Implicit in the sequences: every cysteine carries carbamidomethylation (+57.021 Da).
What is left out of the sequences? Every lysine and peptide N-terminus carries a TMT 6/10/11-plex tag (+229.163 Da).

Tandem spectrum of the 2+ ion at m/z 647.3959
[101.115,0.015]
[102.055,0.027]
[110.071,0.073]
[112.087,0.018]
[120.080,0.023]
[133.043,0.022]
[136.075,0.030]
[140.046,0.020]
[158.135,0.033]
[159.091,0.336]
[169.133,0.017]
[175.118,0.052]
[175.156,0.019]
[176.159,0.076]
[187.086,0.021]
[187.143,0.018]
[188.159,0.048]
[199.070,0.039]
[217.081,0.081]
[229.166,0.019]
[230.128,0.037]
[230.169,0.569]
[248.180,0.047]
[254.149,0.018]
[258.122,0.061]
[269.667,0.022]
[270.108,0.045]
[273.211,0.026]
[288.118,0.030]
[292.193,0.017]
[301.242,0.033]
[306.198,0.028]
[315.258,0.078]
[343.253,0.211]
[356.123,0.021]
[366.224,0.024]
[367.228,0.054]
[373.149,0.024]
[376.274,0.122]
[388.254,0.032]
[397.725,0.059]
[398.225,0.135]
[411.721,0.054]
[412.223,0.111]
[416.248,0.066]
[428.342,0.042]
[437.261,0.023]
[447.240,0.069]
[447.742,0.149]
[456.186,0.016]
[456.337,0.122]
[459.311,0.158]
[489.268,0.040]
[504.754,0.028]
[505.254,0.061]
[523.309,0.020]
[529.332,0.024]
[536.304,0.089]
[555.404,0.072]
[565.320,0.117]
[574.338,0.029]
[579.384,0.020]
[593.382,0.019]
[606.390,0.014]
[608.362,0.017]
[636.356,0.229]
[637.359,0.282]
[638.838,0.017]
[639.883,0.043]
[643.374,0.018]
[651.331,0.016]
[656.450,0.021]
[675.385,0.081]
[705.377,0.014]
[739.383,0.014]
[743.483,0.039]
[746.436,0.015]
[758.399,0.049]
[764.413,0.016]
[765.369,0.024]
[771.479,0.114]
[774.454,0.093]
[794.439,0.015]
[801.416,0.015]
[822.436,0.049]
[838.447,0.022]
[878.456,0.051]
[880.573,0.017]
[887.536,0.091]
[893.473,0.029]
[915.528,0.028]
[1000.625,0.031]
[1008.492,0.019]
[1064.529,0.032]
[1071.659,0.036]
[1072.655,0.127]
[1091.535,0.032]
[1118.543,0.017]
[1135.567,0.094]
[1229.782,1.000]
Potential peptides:
#1 LIVTDM[Oxidation]K, probable
Modified residues: oxidation on M6
Chemical formula: C52[13C]8H106N10[15N]2O16S
Theoretical neutral mass: 1292.7780 Da
Precursor mass error: -0.5 ppm
Share of listed intensity explained: 28%
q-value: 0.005
Taxon: Nematostella vectensis
Residues whose order the peaks leave open: none
Fragment ions: 230.169 [cleaved tag], 315.258 [a1], 343.253 [b1], 376.274 [y1], 428.342 [a2], 456.337 [b2], 459.311 [y2-64], 523.309 [y2], 555.404 [b3], 574.338 [y3-64], 656.450 [b4], 675.385 [y4-64], 739.383 [y4], 743.483 [a5], 771.479 [b5], 774.454 [y5-64], 838.447 [y5], 887.536 [y6-64]

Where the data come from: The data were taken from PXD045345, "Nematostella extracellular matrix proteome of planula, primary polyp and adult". The sample derives from Nematostella vectensis. Experimental condition: material: decellularized mesoglea (extracellular matrix). Digestion: trypsin. Source instrument: Q Exactive.